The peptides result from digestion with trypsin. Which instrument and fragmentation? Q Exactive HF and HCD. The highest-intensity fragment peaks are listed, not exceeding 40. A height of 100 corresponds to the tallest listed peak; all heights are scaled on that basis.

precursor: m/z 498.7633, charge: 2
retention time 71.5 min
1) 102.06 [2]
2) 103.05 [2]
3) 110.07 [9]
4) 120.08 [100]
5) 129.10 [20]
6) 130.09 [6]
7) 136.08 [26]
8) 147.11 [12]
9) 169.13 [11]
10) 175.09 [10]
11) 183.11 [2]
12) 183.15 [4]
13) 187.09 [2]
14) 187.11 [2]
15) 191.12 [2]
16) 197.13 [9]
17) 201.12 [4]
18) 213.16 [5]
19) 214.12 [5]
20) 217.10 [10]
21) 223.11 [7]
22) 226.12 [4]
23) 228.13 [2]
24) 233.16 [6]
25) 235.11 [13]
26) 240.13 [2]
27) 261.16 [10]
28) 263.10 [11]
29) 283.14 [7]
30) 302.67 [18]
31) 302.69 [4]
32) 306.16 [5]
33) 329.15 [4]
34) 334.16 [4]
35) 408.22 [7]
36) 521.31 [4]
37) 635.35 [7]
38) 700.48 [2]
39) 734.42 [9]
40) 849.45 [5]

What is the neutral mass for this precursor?
Take the m/z, subtract 1.00728, multiply what remains by 2, and you get 995.512 Da.

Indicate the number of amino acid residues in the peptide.
Peptide length = 8 residues.

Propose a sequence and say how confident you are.
FDVNLFNK
Estimated confidence: 99%

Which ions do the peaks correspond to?
120.08 = imm F; 129.10 = y1-H2O+; 235.11 = a2+; 147.11 = y1+; 263.10 = b2+; 261.16 = y2+; 734.42 = y6+; 635.35 = y5+; 408.22 = y3+; 130.09 = y1-NH3+; 214.12 = VN internal; 849.45 = y7+; 329.15 = DVN internal; 521.31 = y4+; 228.13 = NL internal